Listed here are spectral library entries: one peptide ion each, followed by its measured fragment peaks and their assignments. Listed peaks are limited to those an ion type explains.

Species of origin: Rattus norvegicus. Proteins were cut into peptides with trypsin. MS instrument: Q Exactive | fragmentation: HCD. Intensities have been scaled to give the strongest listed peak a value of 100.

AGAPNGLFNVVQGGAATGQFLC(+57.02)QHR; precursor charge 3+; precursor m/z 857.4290
175.119,53 (y1)
186.088,20 (internal-QG)
200.103,21 (b3)
212.103,62 (internal-PN)
214.118,15 (internal-NV)
228.134,12 (internal-VQ)
262.120,27 (internal-FN)
269.124,68 (internal-PNG)
285.155,12 (internal-NGL)
312.178,29 (y2)
314.145,12 (internal-QGGA)
340.162,15 (internal-GAPN)
361.185,24 (internal-FNV)
382.211,27 (internal-PNGL)
423.205,14 (y3-NH3)
440.237,27 (y3)
451.194,29 (b6-NH3)
529.277,13 (internal-PNGLF)
553.307,18 (a7)
573.777,12 (y9²⁺)
581.298,16 (b7)
600.264,70 (y4)
643.316,23 (internal-PNGLFN)
701.833,15 (y13²⁺)
713.348,53 (y5)
728.367,14 (b8)
757.357,15 (y14-NH3²⁺)
765.865,14 (y14²⁺)
791.056,15 (y22³⁺)
815.402,30 (y15²⁺)
842.429,16 (b9)
860.420,63 (y6)
921.951,17 (y17²⁺)
941.480,17 (b10)
988.478,29 (y7)
995.487,26 (y18²⁺)
1040.542,16 (b11)
1045.498,100 (y8)
1146.546,89 (y9)
1217.578,53 (y10)
1288.611,18 (y11)
1345.656,25 (y12)
1402.658,86 (y13)
1513.709,12 (y14-NH3)
1530.721,62 (y14)
1629.776,29 (y15)
Est. probability: 99%

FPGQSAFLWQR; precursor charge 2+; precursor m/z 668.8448
175.119,55 (y1)
217.133,45 (a2)
245.128,31 (b2)
283.142,59 (internal-PGQ)
303.177,22 (y2)
489.256,34 (y3)
518.272,25 (y8²⁺)
595.306,27 (y10²⁺)
602.338,23 (y4)
749.405,37 (y5)
820.441,33 (y6)
907.478,75 (y7)
1035.533,17 (y8)
1092.556,100 (y9)
1162.571,67 (b10)
1189.604,20 (y10)
Est. probability: 99%

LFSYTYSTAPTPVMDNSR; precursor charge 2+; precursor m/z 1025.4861
175.120,4 (y1)
197.128,2 (internal-PV)
223.107,4 (internal-SY-CO)
233.165,13 (a2)
251.104,4 (internal-SY)
261.159,13 (b2)
265.118,6 (internal-YT)
330.181,9 (b3-H2O)
334.141,10 (internal-SYT-H2O)
348.193,7 (b3)
352.150,8 (internal-SYT)
376.194,18 (y3)
594.286,3 (b5-H2O)
622.261,7 (y5)
757.350,3 (b6-H2O)
818.385,21 (y7)
998.465,6 (y9-H2O)
999.453,7 (y9-NH3)
1016.482,100 (y9)
1087.511,31 (y10)
1188.572,18 (y11)
1275.597,33 (y12)
1438.660,20 (y13)
1539.705,13 (y14)
1789.791,5 (y16)
Est. probability: 99%

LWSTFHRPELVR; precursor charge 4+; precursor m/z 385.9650
158.093,9 (y1-NH3)
159.092,100 (W immonium)
161.092,7 (internal-ST-CO)
175.119,54 (y1)
189.087,4 (internal-ST)
257.139,5 (internal-FH-CO)
272.175,13 (a2)
274.118,4 (internal-WS)
274.187,4 (y2)
285.134,8 (internal-FH)
300.169,6 (b2)
445.253,4 (y7-NH3²⁺)
453.766,28 (y7²⁺)
516.311,4 (y4)
527.300,28 (y8²⁺)
577.825,25 (y9²⁺)
612.830,5 (y10-NH3²⁺)
613.367,30 (y5)
621.341,46 (y10²⁺)
Est. probability: 99%